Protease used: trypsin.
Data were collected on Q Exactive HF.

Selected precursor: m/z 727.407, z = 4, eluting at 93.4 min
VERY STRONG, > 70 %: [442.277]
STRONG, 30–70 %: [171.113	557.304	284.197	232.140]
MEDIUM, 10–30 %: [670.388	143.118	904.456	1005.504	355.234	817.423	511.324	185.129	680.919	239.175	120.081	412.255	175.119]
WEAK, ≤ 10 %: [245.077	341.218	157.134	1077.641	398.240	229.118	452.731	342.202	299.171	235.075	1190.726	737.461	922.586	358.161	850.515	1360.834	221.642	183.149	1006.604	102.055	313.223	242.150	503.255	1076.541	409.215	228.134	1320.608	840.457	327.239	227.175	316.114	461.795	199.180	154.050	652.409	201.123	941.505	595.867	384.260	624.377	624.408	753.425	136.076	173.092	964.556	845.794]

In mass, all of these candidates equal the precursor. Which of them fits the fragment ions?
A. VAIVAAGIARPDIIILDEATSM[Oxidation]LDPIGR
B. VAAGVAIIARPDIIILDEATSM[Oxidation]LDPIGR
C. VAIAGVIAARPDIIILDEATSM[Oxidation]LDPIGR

VAIAGVIAARPDIIILDEATSM[Oxidation]LDPIGR, candidate C.

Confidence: 0.99
Fragment ions: 442.277 -> y4; 171.113 -> b2; 557.304 -> y5; 284.197 -> b3; 232.140 -> y2; 670.388 -> y6; 143.118 -> a2; 904.456 -> y8; 1005.504 -> y9; 355.234 -> b4; 817.423 -> y7; 511.324 -> b6; 185.129 -> int AI; 680.919 -> b14++; 412.255 -> b5; 175.119 -> y1; 245.077 -> int DE; 341.218 -> int IAGV; 157.134 -> int AI-CO; 229.118 -> int DI; 452.731 -> y8++; 342.202 -> int DII; 235.075 -> int SM[Oxidation]; 737.461 -> b15++; 922.586 -> b10; 358.161 -> int LDE; 1360.834 -> b14; 221.642 -> y4++; 102.055 -> Imm-E; 242.150 -> int IAG; 503.255 -> y9++; 1076.541 -> y10; 409.215 -> y7++; 228.134 -> int AGV; 1320.608 -> y12; 840.457 -> y8-CH4SO; 327.239 -> a4; 227.175 -> int II; 316.114 -> int DEA; 461.795 -> b10++; 199.180 -> int II-CO; 201.123 -> int DI-CO; 941.505 -> y9-CH4SO; 384.260 -> a5; 624.377 -> b13++; 624.408 -> b7; 753.425 -> y7-CH4SO; 173.092 -> int AT